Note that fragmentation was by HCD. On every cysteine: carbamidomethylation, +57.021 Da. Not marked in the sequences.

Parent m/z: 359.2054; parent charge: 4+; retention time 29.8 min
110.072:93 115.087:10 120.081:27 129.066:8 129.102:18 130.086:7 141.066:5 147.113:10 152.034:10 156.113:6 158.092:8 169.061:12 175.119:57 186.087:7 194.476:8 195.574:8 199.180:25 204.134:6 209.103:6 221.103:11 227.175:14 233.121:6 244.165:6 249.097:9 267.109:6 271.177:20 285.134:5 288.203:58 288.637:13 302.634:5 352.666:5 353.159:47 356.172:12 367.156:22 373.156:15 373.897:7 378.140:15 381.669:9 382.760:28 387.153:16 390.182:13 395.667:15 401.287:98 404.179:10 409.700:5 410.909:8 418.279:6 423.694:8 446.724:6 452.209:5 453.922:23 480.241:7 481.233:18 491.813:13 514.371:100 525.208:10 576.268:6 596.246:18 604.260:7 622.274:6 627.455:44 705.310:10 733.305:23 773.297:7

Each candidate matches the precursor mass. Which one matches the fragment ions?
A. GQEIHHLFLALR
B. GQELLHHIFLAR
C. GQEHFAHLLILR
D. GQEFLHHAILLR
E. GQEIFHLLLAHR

GQEHFAHLLILR, labeled C.

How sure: 0.99
Fragment matches: 110.072 immonium H; 120.081 immonium F; 158.092 a2; 169.061 b2-NH3; 175.119 y1; 186.087 b2; 199.180 internal LL-CO; 209.103 internal AH; 227.175 internal LL; 249.097 internal EH-H2O; 267.109 internal EH; 271.177 y2-NH3; 285.134 internal HF; 288.203 y2; 356.172 internal HFA; 373.897 y9+++; 382.760 y6++; 395.667 b7-NH3++; 401.287 y3; 404.179 b7++; 418.279 y7++; 452.209 b8-NH3++; 491.813 y8++; 514.371 y4; 627.455 y5